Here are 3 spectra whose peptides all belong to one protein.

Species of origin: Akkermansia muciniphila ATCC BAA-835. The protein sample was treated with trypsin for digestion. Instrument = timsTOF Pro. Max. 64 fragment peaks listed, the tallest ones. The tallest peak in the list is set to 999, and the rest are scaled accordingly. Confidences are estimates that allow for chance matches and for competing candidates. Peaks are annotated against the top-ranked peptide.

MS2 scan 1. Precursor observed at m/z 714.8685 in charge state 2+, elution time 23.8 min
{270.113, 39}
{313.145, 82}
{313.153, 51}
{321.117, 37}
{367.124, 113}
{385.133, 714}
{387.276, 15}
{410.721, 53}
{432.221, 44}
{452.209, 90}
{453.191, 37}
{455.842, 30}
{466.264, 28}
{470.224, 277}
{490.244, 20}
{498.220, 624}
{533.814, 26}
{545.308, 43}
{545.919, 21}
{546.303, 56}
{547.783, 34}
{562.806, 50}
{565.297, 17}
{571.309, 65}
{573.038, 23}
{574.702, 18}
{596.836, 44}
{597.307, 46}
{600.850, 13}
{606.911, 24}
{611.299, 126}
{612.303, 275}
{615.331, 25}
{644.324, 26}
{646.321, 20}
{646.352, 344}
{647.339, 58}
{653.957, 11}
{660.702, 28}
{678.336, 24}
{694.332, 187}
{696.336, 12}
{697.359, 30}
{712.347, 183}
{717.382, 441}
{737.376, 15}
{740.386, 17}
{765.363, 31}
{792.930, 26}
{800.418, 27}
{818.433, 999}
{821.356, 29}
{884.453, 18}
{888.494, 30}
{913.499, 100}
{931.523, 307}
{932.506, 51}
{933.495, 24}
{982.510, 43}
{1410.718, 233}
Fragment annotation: 432.221 -> y4, 545.308 -> y5, 646.352 -> y6, 717.382 -> y7, 818.433 -> y8, 931.523 -> y9, 466.264 -> y9^2, 270.113 -> b3, 385.133 -> b4, 498.220 -> b5, 611.299 -> b6, 712.347 -> b7, 884.453 -> b9, 800.418 -> y8-H2O, 913.499 -> y9-H2O, 571.309 -> y11-H2O^2, 367.124 -> b4-H2O, 694.332 -> b7-H2O, 765.363 -> b8-H2O, 470.224 -> a5
Top candidate: [-17.0265]-QGTDLLTATLDAAR [confident, 99%]

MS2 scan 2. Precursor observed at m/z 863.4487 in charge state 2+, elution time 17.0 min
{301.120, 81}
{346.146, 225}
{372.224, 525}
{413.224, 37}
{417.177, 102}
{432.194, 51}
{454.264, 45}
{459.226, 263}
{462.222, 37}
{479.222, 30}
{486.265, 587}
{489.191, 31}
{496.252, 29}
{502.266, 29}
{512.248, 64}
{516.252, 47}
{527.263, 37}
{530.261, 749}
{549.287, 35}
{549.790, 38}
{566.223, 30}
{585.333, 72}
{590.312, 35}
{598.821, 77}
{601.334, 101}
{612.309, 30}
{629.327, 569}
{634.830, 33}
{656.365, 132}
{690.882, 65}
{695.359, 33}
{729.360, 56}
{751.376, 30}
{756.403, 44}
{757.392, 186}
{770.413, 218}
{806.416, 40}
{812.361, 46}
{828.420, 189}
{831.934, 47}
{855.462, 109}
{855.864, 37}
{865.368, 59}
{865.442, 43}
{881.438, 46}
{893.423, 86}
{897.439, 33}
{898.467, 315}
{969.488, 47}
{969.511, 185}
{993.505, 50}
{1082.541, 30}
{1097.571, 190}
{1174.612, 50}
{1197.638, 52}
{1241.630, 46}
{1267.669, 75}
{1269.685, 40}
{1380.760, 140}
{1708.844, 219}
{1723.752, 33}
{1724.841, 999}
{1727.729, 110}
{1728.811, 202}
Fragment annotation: 372.224 -> y4, 486.265 -> y5, 585.333 -> y6, 656.365 -> y7, 770.413 -> y8, 898.467 -> y9, 969.511 -> y10, 1097.571 -> y11, 549.287 -> y11^2, 598.821 -> y12^2, 1267.669 -> y13, 1380.760 -> y14, 690.882 -> y14^2, 756.403 -> y15^2, 346.146 -> b3, 459.226 -> b4, 530.261 -> b5, 629.327 -> b6, 757.392 -> b7, 828.420 -> b8, 881.438 -> y9-NH3, 590.312 -> y12-NH3^2, 512.248 -> b5-H2O, 502.266 -> a5, 601.334 -> a6, 549.790 -> y11^2 13C
Top candidate: DVMLAVQAQNAVNPAGK [confident, 99%]

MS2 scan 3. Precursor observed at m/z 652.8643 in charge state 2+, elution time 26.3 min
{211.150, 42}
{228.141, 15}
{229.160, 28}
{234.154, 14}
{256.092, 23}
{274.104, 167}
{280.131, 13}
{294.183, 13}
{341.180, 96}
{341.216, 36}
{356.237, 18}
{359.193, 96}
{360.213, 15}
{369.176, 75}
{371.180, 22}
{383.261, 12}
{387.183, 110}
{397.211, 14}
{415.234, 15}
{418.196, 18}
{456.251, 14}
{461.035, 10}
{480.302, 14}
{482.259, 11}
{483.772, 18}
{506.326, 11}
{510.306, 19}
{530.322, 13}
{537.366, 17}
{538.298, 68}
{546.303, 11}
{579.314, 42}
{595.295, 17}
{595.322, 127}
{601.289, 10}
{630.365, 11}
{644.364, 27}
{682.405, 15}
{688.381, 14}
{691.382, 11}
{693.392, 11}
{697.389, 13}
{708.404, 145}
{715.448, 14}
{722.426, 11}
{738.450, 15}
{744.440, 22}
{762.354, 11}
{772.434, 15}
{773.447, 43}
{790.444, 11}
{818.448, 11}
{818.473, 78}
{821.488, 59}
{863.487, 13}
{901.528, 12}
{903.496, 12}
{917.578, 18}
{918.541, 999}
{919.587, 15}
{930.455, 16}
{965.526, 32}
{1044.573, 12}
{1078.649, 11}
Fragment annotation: 294.183 -> y2, 538.298 -> y4, 595.322 -> y5, 708.404 -> y6, 821.488 -> y7, 918.541 -> y8, 274.104 -> b3, 387.183 -> b4, 691.382 -> y6-NH3, 901.528 -> y8-NH3, 256.092 -> b3-H2O, 369.176 -> b4-H2O, 579.314 -> b6-H2O, 359.193 -> a4, 415.234 -> internal-LGPF
Top candidate: ADSIPLLGPFFK [confident, 99%]

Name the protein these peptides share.
Transporter, hydrophobe/amphiphile efflux-1 (HAE1) family (Amuc_0220, B2UMB4).

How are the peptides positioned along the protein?
DVMLAVQAQNAVNPAGK (203-219), ADSIPLLGPFFK (499-510), QGTDLLTATLDAAR (954-967).

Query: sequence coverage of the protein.
Coverage: 43 of 1056 residues, 4%.